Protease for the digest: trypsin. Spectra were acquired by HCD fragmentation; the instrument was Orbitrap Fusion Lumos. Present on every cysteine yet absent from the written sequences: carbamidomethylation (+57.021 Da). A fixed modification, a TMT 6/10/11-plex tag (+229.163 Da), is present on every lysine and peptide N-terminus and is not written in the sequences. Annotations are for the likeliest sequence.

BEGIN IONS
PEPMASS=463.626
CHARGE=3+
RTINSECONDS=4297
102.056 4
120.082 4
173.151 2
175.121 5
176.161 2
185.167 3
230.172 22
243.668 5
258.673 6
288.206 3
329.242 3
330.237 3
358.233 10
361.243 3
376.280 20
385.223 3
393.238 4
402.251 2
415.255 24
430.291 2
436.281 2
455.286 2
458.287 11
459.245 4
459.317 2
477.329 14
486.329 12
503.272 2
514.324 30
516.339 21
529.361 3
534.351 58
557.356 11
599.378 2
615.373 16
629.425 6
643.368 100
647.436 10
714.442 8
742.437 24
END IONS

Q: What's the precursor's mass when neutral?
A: The m/z less the proton mass (1.00728), all multiplied by 3, is 1387.856 Da.

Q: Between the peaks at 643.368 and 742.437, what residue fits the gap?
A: Observed 99.069, residue mass 99.068, matched to valine (V).

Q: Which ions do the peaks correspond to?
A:
| m/z | ion |
|---|---|
| 102.056 | immonium E |
| 230.172 | whole tag |
| 258.673 | y3-H2O(2+) |
| 330.237 | a1 |
| 358.233 | b1 |
| 376.280 | y1 |
| 415.255 | b2 |
| 459.317 | y2-H2O |
| 477.329 | y2 |
| 486.329 | a3 |
| 514.324 | b3 |
| 516.339 | y3-H2O |
| 534.351 | y3 |
| 615.373 | a4 |
| 629.425 | y4-H2O |
| 643.368 | b4 |
| 647.436 | y4 |
| 714.442 | a5 |
| 742.437 | b5 |

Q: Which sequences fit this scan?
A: {"QGVEVIGTK": "confident, 99%"}

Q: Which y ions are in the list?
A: y1, y2, y3 and y4.

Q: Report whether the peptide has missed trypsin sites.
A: No, none.

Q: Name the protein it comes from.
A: PRC-barrel domain-containing protein (Dhaf_3061, B8G023), residues 89 to 97.

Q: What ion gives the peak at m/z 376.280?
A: Peak m/z 376.280 -> y1: the last residue (K), charge 1+.